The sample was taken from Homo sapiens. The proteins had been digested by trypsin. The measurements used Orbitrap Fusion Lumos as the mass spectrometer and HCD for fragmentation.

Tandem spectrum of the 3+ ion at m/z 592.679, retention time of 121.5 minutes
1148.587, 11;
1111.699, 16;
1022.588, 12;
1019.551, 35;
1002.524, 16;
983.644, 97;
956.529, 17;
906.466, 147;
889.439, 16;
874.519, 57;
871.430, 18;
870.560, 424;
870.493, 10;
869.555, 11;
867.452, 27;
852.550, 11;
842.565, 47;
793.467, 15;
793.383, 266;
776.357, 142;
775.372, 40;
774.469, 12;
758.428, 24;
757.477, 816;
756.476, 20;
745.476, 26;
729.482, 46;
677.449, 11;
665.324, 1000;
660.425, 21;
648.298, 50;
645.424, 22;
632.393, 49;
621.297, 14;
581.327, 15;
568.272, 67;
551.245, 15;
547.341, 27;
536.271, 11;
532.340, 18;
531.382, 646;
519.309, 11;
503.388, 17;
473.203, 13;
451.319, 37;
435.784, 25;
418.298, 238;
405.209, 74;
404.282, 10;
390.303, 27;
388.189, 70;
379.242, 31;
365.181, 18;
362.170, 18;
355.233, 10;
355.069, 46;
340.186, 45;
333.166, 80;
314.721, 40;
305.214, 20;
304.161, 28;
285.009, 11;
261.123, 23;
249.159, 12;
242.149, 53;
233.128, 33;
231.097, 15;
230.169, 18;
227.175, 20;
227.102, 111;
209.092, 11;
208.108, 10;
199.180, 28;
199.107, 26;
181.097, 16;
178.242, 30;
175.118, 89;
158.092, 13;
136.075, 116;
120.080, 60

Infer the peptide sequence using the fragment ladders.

Precursor neutral mass is 1775.015 Da (m/z 592.679, charge state 3+).

Reading from the C-terminal end, the y series starts at water plus a proton (19.018):
y1 175.118: +156.100 = R
y2 304.161: +129.043 = E
y3 405.209: +101.048 = T
y4 568.272: +163.063 = Y
y5 665.324: +97.052 = P
y6 793.383: +128.059 = Q
y7 906.466: +113.083 = L/I
y8 1019.551: +113.085 = L/I
y9 1148.587: +129.036 = E
From the final y ion to the whole peptide (MH+): 627.44 = a gap, left open

b series, reading in from the N-terminus, initial value a proton (1.007):
b1 418.298: +417.291 = L/I with the terminal +304.21
b2 531.382: +113.084 = L/I
b4 757.477: +226.095 = a gap, perhaps E + P
b5 870.560: +113.083 = L/I
b6 983.644: +113.084 = L/I
b7 1111.699: +128.055 = Q

The complement of y 1148.587 lies 97.06 from b 531.382: P

Spectrum assigned to (tmtpro)-LLPELLQPYTER (calc. 1775.015 Da). Telling L from I takes more than these masses.

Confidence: 99%
Assigned peaks: 665.324 y5, 757.477 b4, 531.382 b2, 870.560 b5, 793.383 y6, 418.298 b1, 906.466 y7, 776.357 y6-NH3, 136.075 immonium Y, 227.102 PE internal, 983.644 b6, 175.118 y1, 333.166 y5^2, 405.209 y3, 568.272 y4, 242.149 LQ internal, 648.298 y5-NH3, 842.565 a5, 729.482 a4, 340.186 LPE internal, 775.372 y6-H2O, 1019.551 y8, 233.128 PY-CO internal, 199.180 LL-CO internal, 304.161 y2, 390.303 a1, 199.107 PE-CO internal, 261.123 PY internal, 227.175 LL internal, 305.214 tag ion, 362.170 PYT internal, 503.388 a2, 889.439 y7-NH3, 1002.524 y8-NH3, 1111.699 b7, 581.327 PELLQ internal, 551.245 y4-NH3, 231.097 TE internal, 158.092 y1-NH3, 1148.587 y9, 852.550 b5-H2O, 209.092 PE-H2O internal, 355.233 LLQ internal